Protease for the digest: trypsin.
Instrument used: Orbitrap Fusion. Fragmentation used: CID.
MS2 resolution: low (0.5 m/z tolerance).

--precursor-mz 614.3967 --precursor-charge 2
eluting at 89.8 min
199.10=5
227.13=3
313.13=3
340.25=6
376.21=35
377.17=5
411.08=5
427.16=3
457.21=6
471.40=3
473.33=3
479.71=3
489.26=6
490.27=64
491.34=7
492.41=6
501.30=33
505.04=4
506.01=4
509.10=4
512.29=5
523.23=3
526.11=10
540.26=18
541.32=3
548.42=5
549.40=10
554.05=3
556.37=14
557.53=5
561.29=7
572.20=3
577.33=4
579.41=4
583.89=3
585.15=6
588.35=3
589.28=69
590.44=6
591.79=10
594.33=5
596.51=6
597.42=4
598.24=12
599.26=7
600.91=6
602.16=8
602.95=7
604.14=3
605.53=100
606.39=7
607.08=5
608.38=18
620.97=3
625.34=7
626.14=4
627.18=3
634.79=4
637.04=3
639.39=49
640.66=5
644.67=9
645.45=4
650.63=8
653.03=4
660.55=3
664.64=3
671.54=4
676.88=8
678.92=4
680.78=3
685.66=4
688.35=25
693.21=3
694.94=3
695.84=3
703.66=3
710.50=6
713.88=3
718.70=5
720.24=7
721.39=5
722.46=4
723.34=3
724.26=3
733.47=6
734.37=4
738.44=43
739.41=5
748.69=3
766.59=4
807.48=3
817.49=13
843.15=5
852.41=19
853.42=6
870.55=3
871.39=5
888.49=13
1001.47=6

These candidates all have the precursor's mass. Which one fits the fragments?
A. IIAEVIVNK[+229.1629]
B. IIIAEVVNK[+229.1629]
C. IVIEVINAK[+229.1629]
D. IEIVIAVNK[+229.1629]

It is B, IIIAEVVNK[+229.1629].

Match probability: 0.99
Peak annotations:
| m/z | ion |
|---|---|
| 376.21 | y1+ |
| 490.27 | y2+ |
| 589.28 | y3+ |
| 688.35 | y4+ |
| 817.49 | y5+ |
| 888.49 | y6+ |
| 1001.47 | y7+ |
| 501.30 | y7++ |
| 227.13 | b2+ |
| 340.25 | b3+ |
| 540.26 | b5+ |
| 639.39 | b6+ |
| 738.44 | b7+ |
| 852.41 | b8+ |
| 199.10 | a2+ |
| 605.53 | precursor-H2O++ |
| 377.17 | y1+ iso1 |
| 491.34 | y2+ iso1 |
| 541.32 | b5+ iso1 |
| 590.44 | y3+ iso1 |
| 739.41 | b7+ iso1 |
| 853.42 | b8+ iso1 |